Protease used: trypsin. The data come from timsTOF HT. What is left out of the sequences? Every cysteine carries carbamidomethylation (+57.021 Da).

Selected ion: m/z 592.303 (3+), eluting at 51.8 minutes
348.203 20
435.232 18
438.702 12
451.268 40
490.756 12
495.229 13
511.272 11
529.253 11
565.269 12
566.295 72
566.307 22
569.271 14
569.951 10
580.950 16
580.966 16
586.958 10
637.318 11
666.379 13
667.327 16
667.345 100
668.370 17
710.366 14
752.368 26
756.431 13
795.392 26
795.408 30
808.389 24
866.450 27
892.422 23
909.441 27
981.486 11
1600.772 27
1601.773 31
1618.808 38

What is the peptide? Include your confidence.
GVPHLYAQNQTDLYR, 99%

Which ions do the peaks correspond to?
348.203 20 internal-PHL
435.232 18 unknown
438.702 12 unknown
451.268 40 y3
490.756 12 b9++
495.229 13 unknown
511.272 11 unknown
529.253 11 unknown
565.269 12 unknown
566.295 72 y4
566.307 22 unknown
569.271 14 unknown
569.951 10 unknown
580.950 16 unknown
580.966 16 unknown
586.958 10 unknown
637.318 11 unknown
666.379 13 unknown
667.327 16 unknown
667.345 100 b6
668.370 17 unknown
710.366 14 b13-H2O++
752.368 26 y12-H2O++
756.431 13 unknown
795.392 26 y6
795.408 30 unknown
808.389 24 unknown
866.450 27 b8
892.422 23 y7-NH3
909.441 27 y7
981.486 11 unknown
1600.772 27 b14
1601.773 31 y13-NH3
1618.808 38 y13

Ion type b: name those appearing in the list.
b6, b8, b9 and b14.